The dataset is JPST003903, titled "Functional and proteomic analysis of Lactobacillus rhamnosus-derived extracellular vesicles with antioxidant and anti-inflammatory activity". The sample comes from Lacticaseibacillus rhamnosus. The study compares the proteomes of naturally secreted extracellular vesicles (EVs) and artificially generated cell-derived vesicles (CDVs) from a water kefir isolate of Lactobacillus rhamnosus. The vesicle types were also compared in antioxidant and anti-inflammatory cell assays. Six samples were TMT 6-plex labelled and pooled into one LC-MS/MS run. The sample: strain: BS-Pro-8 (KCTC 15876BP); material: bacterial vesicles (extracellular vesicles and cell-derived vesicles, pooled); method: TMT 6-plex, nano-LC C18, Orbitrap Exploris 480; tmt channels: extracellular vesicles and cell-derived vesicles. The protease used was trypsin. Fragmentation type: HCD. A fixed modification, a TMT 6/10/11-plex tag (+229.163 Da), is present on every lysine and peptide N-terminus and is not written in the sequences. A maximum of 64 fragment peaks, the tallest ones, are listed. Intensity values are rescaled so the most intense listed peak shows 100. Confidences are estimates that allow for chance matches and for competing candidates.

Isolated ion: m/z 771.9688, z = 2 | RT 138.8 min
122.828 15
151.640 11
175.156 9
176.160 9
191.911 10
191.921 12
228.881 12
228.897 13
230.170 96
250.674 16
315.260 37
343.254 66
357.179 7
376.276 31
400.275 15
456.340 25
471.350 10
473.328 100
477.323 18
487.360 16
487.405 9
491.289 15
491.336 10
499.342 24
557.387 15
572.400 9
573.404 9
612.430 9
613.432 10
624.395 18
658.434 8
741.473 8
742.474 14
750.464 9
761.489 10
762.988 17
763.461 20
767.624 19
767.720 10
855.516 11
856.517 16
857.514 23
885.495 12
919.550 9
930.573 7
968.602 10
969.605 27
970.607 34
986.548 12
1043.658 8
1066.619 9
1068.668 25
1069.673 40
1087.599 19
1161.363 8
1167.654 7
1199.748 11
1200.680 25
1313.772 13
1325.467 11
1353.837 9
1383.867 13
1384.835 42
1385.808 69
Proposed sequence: LLTTNFFTK (prob. 99%)
Mods: only the fixed ones
Chemical formula: C68[13C]8H121N13[15N]2O18
Theoretical neutral mass: 1541.9223 Da
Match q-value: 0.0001
Residues the ladder does not order: N5-F6
Matched peaks: whole tag = 230.170; a1 = 315.260; b1 = 343.254; y1 = 376.276; b2 = 456.340; y2 = 477.323; b3 = 557.387; y3 = 624.395; b4 = 658.434; precursor-NH3(2+) = 763.461; y5 = 885.495; b6 = 919.550; y6 = 986.548; b7 = 1066.619; y7 = 1087.599; b8 = 1167.654; y8 = 1200.680
Probable second peptide in the scan: IGVIENLVPK/2 at m/z 770.50, with b2 = 400.275; y2 = 473.328; b3 = 499.342; y3 = 572.400; b4 = 612.430; b5 = 741.473; b6 = 855.516; b7 = 968.602